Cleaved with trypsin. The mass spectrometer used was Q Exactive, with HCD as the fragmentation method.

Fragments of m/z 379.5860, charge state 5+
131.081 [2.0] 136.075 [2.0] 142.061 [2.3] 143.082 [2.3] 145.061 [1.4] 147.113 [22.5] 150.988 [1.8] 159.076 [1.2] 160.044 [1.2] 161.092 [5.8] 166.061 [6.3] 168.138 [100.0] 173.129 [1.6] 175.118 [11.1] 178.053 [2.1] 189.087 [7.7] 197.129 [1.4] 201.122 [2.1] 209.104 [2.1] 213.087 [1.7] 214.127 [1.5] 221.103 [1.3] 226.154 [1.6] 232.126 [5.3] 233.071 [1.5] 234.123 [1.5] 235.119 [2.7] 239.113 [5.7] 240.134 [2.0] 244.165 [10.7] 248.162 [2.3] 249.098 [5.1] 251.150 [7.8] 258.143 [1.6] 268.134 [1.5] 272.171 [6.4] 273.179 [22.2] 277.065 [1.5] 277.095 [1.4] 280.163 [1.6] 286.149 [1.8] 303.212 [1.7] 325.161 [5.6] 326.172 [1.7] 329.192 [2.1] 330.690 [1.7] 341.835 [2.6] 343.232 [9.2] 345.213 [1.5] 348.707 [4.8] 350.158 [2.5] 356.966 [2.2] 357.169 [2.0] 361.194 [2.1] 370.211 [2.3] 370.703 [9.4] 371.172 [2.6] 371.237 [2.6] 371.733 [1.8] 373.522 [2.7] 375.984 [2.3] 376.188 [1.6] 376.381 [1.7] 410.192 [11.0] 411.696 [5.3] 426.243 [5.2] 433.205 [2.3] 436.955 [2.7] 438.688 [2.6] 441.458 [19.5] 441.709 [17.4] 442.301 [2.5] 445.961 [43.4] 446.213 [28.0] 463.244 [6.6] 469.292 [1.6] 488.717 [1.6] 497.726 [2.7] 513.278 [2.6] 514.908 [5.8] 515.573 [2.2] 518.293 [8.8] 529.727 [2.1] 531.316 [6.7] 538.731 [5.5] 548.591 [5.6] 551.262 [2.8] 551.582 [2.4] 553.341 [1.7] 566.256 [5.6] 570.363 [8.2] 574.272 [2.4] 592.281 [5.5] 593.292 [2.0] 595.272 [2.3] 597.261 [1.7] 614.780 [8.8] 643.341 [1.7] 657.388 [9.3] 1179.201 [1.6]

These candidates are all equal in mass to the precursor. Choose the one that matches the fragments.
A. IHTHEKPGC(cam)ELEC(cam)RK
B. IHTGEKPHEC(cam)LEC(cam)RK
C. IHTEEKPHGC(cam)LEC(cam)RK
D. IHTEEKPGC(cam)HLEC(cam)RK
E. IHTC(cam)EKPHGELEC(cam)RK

B. b and y ions matched: 10 for A, 14 for B, 10 for C, 9 for D and 10 for E.

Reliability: confident
Peak identities: 147.113 (y1), 303.212 (y2), 463.244 (y3), 232.126 (y3^2+), 592.281 (y4), 433.205 (y6^2+), 497.726 (y7^2+), 566.256 (y8^2+), 614.780 (y9^2+), 410.192 (y9^3+), 514.908 (y12^3+), 548.591 (y13^3+), 251.150 (b2), 595.272 (b10^2+), 446.213 (y3-NH3), 574.272 (y4-H2O), 488.717 (y7-H2O^2+), 375.984 (prec-H2O^5+), 376.188 (prec-H2O^5+ iso1)
Looks chimeric with: TSQVPVK, 2+, precursor 379.72. Ions: 189.087 (b2), 343.232 (y3), 442.301 (y4), 570.363 (y5), 657.388 (y6)